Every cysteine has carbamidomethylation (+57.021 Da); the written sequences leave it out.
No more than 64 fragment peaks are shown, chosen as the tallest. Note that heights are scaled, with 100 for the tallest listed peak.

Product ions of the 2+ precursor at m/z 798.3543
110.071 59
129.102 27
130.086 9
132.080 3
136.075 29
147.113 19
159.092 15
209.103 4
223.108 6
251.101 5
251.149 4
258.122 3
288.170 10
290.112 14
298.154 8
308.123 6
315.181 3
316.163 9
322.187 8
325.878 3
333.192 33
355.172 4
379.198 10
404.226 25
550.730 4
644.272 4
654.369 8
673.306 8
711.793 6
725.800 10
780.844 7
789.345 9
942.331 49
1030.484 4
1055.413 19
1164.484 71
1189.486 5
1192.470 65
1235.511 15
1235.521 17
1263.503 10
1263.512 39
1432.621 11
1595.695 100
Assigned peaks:
imm(H): 110.07
y(1)-H2O: 129.10
y(1)-NH3: 130.09
imm(Y): 136.08
y(1): 147.11
imm(W): 159.09
int(HA): 209.10
a(2): 223.11
b(2): 251.10
int(LH): 251.15
int(AW): 258.12
b(3)-H2O: 290.11
b(3): 308.12
y(2)-H2O: 315.18
y(2)-NH3: 316.16
int(LHA): 322.19
y(2): 333.19
y(3): 404.23
y(5): 654.37
y(11)++: 673.31
p-H2O++: 789.35
b(8): 942.33
b(9): 1055.41
a(10): 1164.48
b(10): 1192.47
a(11): 1235.52
b(11): 1263.51
y(12): 1432.62
p: 1595.70
Likeliest peptide: YSGVCHTDLHAWK plus a sodium ion in place of a proton (+21.982 Da), site not determined
Probability correct: 0.90
Other candidates: none found
Measured neutral mass: 1594.694 Da

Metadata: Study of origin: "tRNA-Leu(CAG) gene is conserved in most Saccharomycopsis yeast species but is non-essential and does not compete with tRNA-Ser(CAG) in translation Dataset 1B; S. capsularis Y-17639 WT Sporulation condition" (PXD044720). Sampled organism(s): Saccharomycopsis capsularis. Conditions of this sample: strain: Y-17639; genotype: wild type; material: cells; medium: YM agar; time: 24 days; condition: sporulation. The digest was prepared with trypsin. The spectra were recorded on Q Exactive. Where isotope peaks gave a fragment's charge, it was converted to its singly charged m/z.